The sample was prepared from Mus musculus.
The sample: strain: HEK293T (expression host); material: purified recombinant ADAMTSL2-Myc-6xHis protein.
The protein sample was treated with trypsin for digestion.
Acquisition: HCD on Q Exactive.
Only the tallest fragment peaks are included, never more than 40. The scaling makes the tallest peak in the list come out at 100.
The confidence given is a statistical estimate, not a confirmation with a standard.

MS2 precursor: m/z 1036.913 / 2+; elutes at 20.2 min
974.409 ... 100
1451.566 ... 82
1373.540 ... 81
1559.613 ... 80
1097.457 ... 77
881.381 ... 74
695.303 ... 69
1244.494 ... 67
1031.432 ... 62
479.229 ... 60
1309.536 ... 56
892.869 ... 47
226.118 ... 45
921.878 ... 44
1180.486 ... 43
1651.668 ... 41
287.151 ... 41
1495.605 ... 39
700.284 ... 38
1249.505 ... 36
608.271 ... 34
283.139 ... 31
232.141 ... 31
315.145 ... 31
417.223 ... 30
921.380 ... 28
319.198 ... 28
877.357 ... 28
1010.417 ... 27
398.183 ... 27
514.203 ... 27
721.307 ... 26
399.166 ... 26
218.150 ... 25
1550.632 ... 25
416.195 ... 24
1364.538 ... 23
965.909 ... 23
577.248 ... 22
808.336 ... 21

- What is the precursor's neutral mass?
  Subtract 1.00728 from the m/z and multiply the result by 2: 2071.811 Da.

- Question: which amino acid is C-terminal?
  Lysine, written K.

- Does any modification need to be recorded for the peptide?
  Yes: carbamidomethylation on C2, oxidation on M8 and carbamidomethylation on C14.

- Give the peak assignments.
  y2 +AK (218.150), y3 +T (319.198), y4 +C(+57.02) (479.229), y5 +E (608.271), y6 +S (695.303), y7 +W (881.381), y8 +E (1010.417), y9 +S (1097.457), y10 +M(+15.99) (1244.494), y11 +E (1373.540), y12 +W (1559.613), y14^2 +PQ (892.869), y15^2 +G (921.380), b5 (514.203), b6 +W (700.284), y10-CH4SO (1180.486), y11-CH4SO (1309.536), PQ internal (226.118), GPQ internal (283.139), QW-CO internal (287.151), QW internal (315.145), y15^2 M+1 (921.878)

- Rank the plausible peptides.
  AC(+57.02)GPQWEM(+15.99)SEWSEC(+57.02)TAK
Confidence in the match: 99%